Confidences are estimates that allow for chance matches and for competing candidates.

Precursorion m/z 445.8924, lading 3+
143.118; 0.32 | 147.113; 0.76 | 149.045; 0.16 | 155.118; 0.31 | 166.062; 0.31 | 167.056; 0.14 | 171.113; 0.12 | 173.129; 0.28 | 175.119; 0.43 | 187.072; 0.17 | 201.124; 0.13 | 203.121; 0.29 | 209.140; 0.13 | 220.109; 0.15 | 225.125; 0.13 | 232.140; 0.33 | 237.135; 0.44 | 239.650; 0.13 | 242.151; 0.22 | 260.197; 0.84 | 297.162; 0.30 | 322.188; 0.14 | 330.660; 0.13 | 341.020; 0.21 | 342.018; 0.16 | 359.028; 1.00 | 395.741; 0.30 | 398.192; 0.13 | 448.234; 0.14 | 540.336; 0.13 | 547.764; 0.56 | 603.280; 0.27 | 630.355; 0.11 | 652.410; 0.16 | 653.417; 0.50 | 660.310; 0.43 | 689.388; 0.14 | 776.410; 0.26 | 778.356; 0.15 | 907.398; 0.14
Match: LQGLESDDRFR (very high, 99%)
Modified residues: none; Chemical formula: C56H90N18O20; Monoisotopic mass: 1334.6579 Da; Share of listed intensity explained: 23%; Bond coverage: 6 of 10; Protein match: Peroxiredoxin-4 (Prdx4, Q9Z0V5); Taxon: Rattus norvegicus; Observed mass: 1334.655 Da; Peptide ends: one end was not made by the enzyme; Order taken from the database: L1-Q2, G3-E5, S6-D7
Annotated peaks:
mz,ion
175.119,y1+
225.125,b2-NH3+
239.650,y3++
242.151,b2+
297.162,y4++
322.188,y2+
398.192,y6++
547.764,y9++
603.280,y10-NH3++
778.356,y6-NH3+
907.398,y7-NH3+

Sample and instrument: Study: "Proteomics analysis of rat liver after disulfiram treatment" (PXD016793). Sampled organism(s): Rattus norvegicus. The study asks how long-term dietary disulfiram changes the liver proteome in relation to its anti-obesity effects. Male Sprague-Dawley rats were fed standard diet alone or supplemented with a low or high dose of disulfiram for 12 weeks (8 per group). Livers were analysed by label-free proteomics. Recorded for this sample: strain: Sprague-Dawley; material: liver; treatment: none (standard diet alone); dose: 0 mg/kg body weight; medium: standard diet; time: 12 weeks. The proteins underwent trypsin digestion. Spectra were acquired by HCD fragmentation; the instrument was Q Exactive.